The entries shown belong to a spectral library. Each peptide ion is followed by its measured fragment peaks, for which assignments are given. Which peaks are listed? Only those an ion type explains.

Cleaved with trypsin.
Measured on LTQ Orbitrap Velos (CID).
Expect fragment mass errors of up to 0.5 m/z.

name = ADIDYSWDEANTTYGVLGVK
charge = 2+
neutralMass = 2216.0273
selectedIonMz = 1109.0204
m/z:1915.7 ab:50.3 label:b17 iso1
m/z:1914.7 ab:41.3 label:b17
m/z:1802.7 ab:54.8 label:y16
m/z:1801.7 ab:21.7 label:b16
m/z:1784.8 ab:26.8 label:b16-NH3 or y16-H2O
m/z:1640.8 ab:57.6 label:y15 iso1
m/z:1639.8 ab:51.2 label:y15
m/z:1553.7 ab:46.0 label:y14 iso1
m/z:1552.7 ab:56.8 label:y14
m/z:1482.5 ab:21.5 label:b13
m/z:1382.3 ab:23.8 label:b12 iso1
m/z:1381.4 ab:30.7 label:b12
m/z:1367.7 ab:92.7 label:y13 iso1
m/z:1366.7 ab:100.0 label:y13
m/z:1349.7 ab:26.1 label:y13-NH3
m/z:1348.6 ab:22.9 label:y13-H2O
m/z:1252.7 ab:55.8 label:y12 iso1
m/z:1251.8 ab:70.1 label:y12
m/z:1166.4 ab:28.6 label:b10
m/z:1123.6 ab:39.4 label:y11 iso1
m/z:1122.6 ab:51.8 label:y11
m/z:1095.4 ab:26.7 label:b9
m/z:1052.5 ab:67.6 label:y10 iso1
m/z:1051.5 ab:84.7 label:y10
m/z:1033.6 ab:22.8 label:y10-H2O
m/z:966.3 ab:23.9 label:b8
m/z:938.5 ab:23.3 label:y9 iso1
m/z:937.7 ab:45.6 label:y9
m/z:902.2 ab:40.9 label:y16 2+
m/z:851.4 ab:24.1 label:b7
m/z:836.5 ab:43.9 label:y8
m/z:735.4 ab:35.6 label:y7
m/z:572.4 ab:34.3 label:y6
m/z:416.3 ab:25.2 label:y4
Probability: 0.99

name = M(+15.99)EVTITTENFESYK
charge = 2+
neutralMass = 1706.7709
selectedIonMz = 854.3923
m/z:1432.6 ab:6.3 label:y12 iso1
m/z:1431.6 ab:9.3 label:y12
m/z:1333.6 ab:24.1 label:y11 iso1
m/z:1332.6 ab:47.8 label:y11
m/z:1311.5 ab:3.6 label:b11
m/z:1232.5 ab:10.6 label:y10 iso1
m/z:1231.5 ab:22.7 label:y10
m/z:1119.4 ab:35.0 label:y9 iso1
m/z:1118.4 ab:100.0 label:y9
m/z:1100.4 ab:4.0 label:y9-H2O
m/z:1017.4 ab:36.3 label:y8
m/z:917.4 ab:4.3 label:y7 iso1
m/z:916.3 ab:19.3 label:y7
m/z:788.3 ab:3.5 label:y6 iso1
m/z:787.3 ab:12.6 label:y6
m/z:774.3 ab:4.2 label:b7-H2O
m/z:691.3 ab:6.0 label:b6
m/z:673.3 ab:10.0 label:b6-H2O or y5
m/z:590.2 ab:6.0 label:b5
m/z:572.2 ab:15.6 label:b5-H2O
m/z:526.3 ab:4.9 label:y4
m/z:508.2 ab:3.8 label:y4-H2O
m/z:477.2 ab:7.0 label:b4
m/z:459.1 ab:13.1 label:b4-H2O
m/z:397.2 ab:4.6 label:y3
m/z:376.1 ab:23.2 label:b3
m/z:277.0 ab:4.7 label:b2
Probability: 0.99

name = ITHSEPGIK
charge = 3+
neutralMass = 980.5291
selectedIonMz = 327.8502
m/z:722.3 ab:2.1 label:b7
m/z:630.4 ab:3.2 label:y6
m/z:568.3 ab:4.2 label:b5
m/z:543.4 ab:1.7 label:y5
m/z:434.9 ab:100.0 label:y8 2+
m/z:425.8 ab:28.8 label:y8-H2O 2+
m/z:415.3 ab:3.6 label:y4 iso1
m/z:414.3 ab:21.0 label:y4
m/z:384.3 ab:7.8 label:y7 2+
m/z:352.3 ab:2.0 label:b3
m/z:317.2 ab:4.8 label:y3
m/z:315.9 ab:11.4 label:y6 2+
m/z:284.7 ab:15.7 label:b5 2+
m/z:215.1 ab:2.2 label:b2
m/z:207.7 ab:15.7 label:y4 2+
m/z:187.1 ab:1.7 label:a2
Probability: 0.99